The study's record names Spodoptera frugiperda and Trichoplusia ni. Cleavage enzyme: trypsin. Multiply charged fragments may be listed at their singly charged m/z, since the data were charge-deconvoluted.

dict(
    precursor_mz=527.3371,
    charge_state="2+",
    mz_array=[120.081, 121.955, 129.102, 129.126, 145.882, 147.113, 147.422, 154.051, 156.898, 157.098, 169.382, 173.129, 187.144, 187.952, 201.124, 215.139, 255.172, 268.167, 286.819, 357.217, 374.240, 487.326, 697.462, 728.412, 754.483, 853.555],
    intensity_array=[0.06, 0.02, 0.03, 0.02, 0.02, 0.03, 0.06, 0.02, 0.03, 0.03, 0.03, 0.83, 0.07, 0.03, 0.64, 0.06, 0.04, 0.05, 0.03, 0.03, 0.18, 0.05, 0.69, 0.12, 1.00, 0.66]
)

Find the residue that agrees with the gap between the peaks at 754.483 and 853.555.
The spacing comes out at 99.072. That corresponds to valine (V), residue mass 99.068.

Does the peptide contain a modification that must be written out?
No, there is none to report.

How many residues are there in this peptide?
The peptide has 10 residues.

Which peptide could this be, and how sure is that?
SLVGPLINLK (very strong)

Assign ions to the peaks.
y_1: 147.11
y_3: 374.24
y_4: 487.33
y_6: 697.46
y_7: 754.48
y_8: 853.56
b_2: 201.12
b_4: 357.22
y_1-H2O: 129.10
a_2: 173.13
int VG: 157.10
int GPL: 268.17

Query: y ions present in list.
y1, y3, y4, y6, y7 and y8.

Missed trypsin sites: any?
There are none.

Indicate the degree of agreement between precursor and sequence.
The error is +0.3 ppm, given a calculated m/z of 527.3370.